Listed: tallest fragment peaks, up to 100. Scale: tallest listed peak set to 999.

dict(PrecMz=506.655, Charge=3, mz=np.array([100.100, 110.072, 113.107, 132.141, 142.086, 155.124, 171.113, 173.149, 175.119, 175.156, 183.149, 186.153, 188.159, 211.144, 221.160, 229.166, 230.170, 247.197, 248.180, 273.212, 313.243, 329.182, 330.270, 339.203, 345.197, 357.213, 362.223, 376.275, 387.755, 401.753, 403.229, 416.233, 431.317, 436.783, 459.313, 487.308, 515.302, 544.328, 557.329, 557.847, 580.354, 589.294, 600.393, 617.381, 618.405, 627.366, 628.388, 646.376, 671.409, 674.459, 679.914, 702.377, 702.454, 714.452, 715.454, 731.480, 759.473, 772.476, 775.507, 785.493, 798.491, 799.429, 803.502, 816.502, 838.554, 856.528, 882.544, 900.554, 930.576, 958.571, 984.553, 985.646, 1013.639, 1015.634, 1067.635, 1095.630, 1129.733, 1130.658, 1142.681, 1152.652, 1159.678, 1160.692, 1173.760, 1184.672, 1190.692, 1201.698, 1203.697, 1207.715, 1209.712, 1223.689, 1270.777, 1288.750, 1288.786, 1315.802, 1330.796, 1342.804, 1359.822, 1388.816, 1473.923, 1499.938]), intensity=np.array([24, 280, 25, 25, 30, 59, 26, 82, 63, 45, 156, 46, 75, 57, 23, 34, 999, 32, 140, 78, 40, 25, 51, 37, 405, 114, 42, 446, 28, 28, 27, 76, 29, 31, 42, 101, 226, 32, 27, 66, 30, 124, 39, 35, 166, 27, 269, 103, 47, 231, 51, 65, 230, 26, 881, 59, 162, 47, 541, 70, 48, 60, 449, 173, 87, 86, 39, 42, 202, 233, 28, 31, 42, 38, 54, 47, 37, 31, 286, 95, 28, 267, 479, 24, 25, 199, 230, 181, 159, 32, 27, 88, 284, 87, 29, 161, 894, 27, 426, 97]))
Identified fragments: 376.275 [y1], 618.405 [y3], 715.454 [y4], 816.502 [y5], 1173.760 [y6], 345.197 [b1], 702.454 [b2], 803.502 [b3], 900.554 [b4], 1013.639 [b5], 1142.681 [b6], 487.308 [y2-H2O], 600.393 [y3-H2O], 798.491 [y5-H2O], 785.493 [b3-H2O], 882.544 [b4-H2O], 674.459 [a2], 775.507 [a3], 985.646 [a5], 759.473 [precursor 2+], 230.170 [cleaved tag]
Peptide matches:
- (tmt)-DK(tmt)TPIEK(tmt) (secure)
Formula: C60[13C]12H123N12[15N]3O19 | Calculated monoisotopic mass: 1516.9433 Da | Explained intensity: 44% | Cleavages seen: 6 of 6 | Neutral mass: 1516.943 Da | Order not shown by the fragments: none

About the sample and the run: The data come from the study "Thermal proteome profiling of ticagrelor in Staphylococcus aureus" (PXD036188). The sample was prepared from Staphylococcus aureus. Experimental condition: tmt mix: ticagrelor doses and temperatures (2D thermal proteome profiling). Proteins were digested with trypsin. The measurements were made on Q Exactive.